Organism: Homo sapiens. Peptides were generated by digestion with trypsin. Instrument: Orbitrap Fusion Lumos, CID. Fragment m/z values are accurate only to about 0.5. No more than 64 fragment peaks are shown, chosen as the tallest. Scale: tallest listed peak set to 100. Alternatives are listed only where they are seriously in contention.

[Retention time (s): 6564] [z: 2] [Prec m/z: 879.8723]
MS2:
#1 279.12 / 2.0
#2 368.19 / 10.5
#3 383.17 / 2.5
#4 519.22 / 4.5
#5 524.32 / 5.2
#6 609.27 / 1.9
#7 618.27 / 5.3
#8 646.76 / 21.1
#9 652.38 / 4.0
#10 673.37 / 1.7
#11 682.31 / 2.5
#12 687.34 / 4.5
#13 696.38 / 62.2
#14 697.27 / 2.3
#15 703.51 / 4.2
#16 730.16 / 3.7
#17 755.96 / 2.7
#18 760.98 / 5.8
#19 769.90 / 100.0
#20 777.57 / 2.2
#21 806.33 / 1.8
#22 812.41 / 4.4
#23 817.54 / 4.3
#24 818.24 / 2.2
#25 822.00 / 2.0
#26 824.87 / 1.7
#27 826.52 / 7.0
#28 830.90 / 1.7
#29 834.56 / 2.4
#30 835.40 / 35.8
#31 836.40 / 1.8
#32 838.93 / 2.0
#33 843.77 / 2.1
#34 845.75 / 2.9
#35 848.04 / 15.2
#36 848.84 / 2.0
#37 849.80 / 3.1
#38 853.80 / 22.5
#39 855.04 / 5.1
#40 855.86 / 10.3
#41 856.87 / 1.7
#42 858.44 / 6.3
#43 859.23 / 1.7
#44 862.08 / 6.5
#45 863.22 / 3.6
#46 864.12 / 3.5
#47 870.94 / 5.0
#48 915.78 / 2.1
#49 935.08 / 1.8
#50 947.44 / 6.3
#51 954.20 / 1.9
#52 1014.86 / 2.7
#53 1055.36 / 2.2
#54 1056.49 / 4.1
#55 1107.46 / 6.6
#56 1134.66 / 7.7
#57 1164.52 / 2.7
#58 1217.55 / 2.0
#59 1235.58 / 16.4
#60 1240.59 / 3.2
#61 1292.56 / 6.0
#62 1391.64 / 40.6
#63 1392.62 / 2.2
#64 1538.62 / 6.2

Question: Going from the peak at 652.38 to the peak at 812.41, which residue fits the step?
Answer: The separation is 160.03, consistent with cysteine (C) with carbamidomethylation at residue mass 160.03.

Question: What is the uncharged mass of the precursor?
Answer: The neutral mass is 1757.730 Da, from (m/z − 1.00728) × 2.

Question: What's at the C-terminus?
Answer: A (alanine).

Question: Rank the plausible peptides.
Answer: (tmt)-EC(cam)PSDEC(cam)GAGVFMA (confidence 0.99)

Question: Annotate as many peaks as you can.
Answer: 1391.64: b11, 1235.58: b9, 368.19: y3, 1107.46: b7, 947.44: b6, 1538.62: b12, 1292.56: b10, 524.32: y5, 870.94: p-H2O++, 519.22: b2, 812.41: y8, 703.51: b4, 1056.49: y10, 652.38: y7, 1240.59: y12, 1164.52: b8, 818.24: b5, 1392.62: b11 iso1, 1217.55: b9-H2O

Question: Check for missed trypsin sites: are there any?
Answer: There are none.